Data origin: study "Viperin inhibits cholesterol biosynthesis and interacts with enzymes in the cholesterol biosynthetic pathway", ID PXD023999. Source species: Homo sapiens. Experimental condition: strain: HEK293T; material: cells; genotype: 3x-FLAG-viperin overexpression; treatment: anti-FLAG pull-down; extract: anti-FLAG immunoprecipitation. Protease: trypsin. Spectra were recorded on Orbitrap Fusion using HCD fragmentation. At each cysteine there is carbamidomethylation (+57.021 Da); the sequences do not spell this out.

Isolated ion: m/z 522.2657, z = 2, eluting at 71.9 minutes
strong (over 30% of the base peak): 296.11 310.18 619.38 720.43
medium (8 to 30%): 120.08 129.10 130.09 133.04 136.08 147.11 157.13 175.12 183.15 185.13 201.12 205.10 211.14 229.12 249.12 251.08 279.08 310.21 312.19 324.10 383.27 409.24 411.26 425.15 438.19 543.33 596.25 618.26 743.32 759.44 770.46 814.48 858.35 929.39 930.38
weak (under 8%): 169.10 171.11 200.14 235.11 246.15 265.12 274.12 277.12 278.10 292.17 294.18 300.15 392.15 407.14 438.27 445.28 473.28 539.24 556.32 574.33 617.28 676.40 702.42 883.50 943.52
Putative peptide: CYTPLVYK (very strong)
Mods: only the fixed ones; Explained intensity: 59%; Source protein: Dihydroxyacetone phosphate acyltransferase (GNPAT, O15228); Position in protein: 54-61; Stretches of unproven order: P4-L5
Fragment matches: y1-H2O (129.10), y1-NH3 (130.09), a1 (133.04), imm(Y) (136.08), y1 (147.11), PL-CO internal (183.15), PL internal (211.14), YT internal (265.12), y2-H2O (292.17), TPL-H2O internal (294.18), a2 (296.11), y2 (310.18), PLV internal (310.21), TPL internal (312.19), b2 (324.10), b3-H2O (407.14), y3 (409.24), TPLV internal (411.26), b3 (425.15), PLVY internal (473.28), b5-H2O (617.28), y5 (619.38), y6-H2O (702.42), y6 (720.43), y7 (883.50)
Probably co-isolated: LADFGTCMK [z=2] - b2 (185.13), b3 (300.15), y3 (438.19), y5 (596.25), y6 (743.32), y7 (858.35), y8 (929.39)